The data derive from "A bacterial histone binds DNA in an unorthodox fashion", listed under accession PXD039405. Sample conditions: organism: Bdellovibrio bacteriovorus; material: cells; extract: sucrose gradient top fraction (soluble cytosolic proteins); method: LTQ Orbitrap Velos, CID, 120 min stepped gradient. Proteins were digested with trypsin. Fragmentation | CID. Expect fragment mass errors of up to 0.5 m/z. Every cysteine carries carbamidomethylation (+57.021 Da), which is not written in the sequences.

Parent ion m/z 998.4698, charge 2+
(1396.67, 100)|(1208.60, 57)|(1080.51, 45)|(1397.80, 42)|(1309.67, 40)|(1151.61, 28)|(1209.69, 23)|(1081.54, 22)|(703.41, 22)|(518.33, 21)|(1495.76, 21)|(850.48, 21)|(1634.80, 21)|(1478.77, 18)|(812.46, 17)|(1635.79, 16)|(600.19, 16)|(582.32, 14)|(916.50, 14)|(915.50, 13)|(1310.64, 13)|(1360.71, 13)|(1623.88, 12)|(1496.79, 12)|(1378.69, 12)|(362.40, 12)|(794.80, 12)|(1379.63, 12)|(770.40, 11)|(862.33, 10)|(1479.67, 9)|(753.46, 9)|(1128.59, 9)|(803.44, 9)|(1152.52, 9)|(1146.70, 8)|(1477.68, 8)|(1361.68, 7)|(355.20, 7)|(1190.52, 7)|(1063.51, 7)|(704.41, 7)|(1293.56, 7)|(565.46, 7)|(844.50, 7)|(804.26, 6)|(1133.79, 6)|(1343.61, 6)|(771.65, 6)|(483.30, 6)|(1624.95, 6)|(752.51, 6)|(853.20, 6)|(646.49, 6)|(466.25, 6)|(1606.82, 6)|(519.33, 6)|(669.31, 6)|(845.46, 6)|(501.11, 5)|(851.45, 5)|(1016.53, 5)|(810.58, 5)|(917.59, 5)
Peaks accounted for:
362.40,y3 +NTK
518.33,y5 +GV
646.49,y6 +Q
703.41,y7 +G
850.48,y8 +M(ox)
1080.51,y10 +TE
1151.61,y11 +A
1208.60,y12 +G
1309.67,y13 +T
1396.67,y14 +S
1495.76,y15 +V
1623.88,y16 +Q
812.46,y16++
845.46,b9
916.50,b10 +A
1146.70,b12 +TE
1293.56,b13 +M(ox)
1634.80,b17
1063.51,y10-NH3
1190.52,y12-H2O
1378.69,y14-H2O
1477.68,y15-H2O
803.44,y16-H2O++
355.20,b4-H2O
483.30,b5-H2O
582.32,b6-H2O
669.31,b7-H2O
770.40,b8-H2O
1128.59,b12-H2O
1478.77,b15 or y15-NH3
519.33,y5 M+1
704.41,y7 M+1
851.45,y8 M+1
917.59,b10 M+1
1081.54,y10 M+1
1152.52,y11 M+1
1209.69,y12 M+1
1310.64,y13 M+1
1397.80,y14 M+1
1496.79,y15 M+1
1624.95,y16 M+1
1635.79,b17 M+1
Suggested sequence: DGTVQVSTGATEM(ox)GQGVNTK [very strong, 99%]
PTMs: oxidation on M13
Calculated monoisotopic mass: 1994.9215 Da
Matched intensity: 81%
Protein match: Xanthine dehydrogenase molybdopterin binding subunit (B9G79_06135, A0A1Z3N6T1)
Position in protein: 457-476
Organism: Bdellovibrio bacteriovorus
Observed mass: 1994.925 Da